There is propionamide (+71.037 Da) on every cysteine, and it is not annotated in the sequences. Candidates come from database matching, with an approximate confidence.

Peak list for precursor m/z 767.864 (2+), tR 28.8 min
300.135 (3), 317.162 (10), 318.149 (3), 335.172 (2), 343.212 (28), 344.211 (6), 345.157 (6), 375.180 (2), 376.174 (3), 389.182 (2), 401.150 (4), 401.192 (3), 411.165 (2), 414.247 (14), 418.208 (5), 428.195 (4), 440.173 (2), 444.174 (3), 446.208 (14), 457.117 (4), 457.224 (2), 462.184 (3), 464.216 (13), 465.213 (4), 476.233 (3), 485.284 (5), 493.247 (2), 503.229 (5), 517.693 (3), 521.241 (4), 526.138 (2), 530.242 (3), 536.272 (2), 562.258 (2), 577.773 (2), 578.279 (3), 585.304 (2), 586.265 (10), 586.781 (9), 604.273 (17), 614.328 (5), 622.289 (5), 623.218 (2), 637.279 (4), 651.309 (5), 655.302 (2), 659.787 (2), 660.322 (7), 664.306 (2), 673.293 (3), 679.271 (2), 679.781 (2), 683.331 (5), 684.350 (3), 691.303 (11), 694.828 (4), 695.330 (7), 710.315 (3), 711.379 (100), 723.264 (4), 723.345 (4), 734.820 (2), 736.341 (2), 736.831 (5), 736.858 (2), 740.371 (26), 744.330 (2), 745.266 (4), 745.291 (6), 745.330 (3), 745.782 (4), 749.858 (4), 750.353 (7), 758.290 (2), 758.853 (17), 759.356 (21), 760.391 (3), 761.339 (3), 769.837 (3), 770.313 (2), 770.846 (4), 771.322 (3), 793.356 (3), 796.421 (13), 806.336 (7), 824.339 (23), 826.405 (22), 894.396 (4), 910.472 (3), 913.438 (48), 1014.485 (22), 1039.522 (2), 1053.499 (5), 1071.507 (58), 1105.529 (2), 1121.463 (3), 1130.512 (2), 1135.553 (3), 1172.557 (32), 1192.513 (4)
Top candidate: AGSFTGTSDPEAAPAR, probability 99%
Modified residues: none; Calculated mass: 1533.7059 Da; Share of listed intensity explained: 68%; Cleavages seen: 11 of 15; Measured neutral mass: 1533.713 Da; Order taken from the database: A1-S3, P14-R16
Matched peaks:
343.212 → y3+
345.157 → b4-H2O+
414.247 → y4+
446.208 → b5-H2O+
457.224 → y9++
464.216 → b5+
485.284 → y5+
503.229 → b6-H2O+
521.241 → b6+
577.773 → y12-H2O++
578.279 → y12-H2O++ isotope
586.781 → y12++
604.273 → b7-H2O+
614.328 → y6+
622.289 → b7+
651.309 → y13-H2O++
660.322 → y13++
691.303 → b8-H2O+
694.828 → y14-H2O++
695.330 → y14-H2O++ isotope
711.379 → y7+
723.345 → y15-H2O++
758.853 → prec-H2O++
759.356 → prec-NH3++
806.336 → b9-H2O+
824.339 → b9+
826.405 → y8+
913.438 → y9+
1014.485 → y10+
1053.499 → y11-H2O+
1071.507 → y11+
1121.463 → b12+
1172.557 → y12+
1192.513 → b13+

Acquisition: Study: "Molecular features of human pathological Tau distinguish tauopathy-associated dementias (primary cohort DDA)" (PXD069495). The sample is from Homo sapiens. Sample conditions: material: cerebral cortex; clinical group: chronic traumatic encephalopathy; extract: sarkosyl-insoluble fraction. The proteins underwent trypsin digestion. Instrument = timsTOF Pro.